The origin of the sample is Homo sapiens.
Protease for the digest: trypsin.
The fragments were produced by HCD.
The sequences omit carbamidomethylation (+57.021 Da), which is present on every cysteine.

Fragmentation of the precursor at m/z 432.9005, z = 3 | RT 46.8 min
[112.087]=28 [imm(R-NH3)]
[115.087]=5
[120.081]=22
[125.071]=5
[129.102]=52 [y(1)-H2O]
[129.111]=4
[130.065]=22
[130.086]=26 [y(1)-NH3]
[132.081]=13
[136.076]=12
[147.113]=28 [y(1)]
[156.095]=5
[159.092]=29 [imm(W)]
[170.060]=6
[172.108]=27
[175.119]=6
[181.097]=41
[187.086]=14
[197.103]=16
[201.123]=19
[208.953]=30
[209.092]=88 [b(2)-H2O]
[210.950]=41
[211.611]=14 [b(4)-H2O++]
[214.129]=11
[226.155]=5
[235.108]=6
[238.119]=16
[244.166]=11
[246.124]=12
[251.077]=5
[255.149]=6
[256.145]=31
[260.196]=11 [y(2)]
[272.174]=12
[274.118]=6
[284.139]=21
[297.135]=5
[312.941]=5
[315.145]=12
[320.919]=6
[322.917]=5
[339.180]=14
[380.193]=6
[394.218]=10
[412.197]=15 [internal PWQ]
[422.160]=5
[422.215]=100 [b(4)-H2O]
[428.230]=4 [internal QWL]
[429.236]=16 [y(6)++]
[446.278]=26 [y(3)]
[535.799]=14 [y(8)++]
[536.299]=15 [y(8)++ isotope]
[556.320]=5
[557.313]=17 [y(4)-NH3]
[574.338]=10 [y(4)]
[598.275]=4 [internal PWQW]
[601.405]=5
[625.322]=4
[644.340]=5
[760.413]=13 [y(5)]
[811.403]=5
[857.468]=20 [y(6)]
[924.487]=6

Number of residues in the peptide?
It contains 10 residues.

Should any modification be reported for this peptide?
Negative.

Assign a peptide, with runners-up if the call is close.
EPGRPWQWLK
Match probability: 0.99

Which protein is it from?
Zinc finger protein 496 (ZNF496, Q96IT1), residues 123 to 132.

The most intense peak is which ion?
The signal at m/z 422.215 corresponds to b(4)-H2O, namely the first 4 residues (EPGR), charge 1+ after loss of water.

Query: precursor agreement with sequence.
Error +1.7 ppm vs. calculated m/z 432.8998.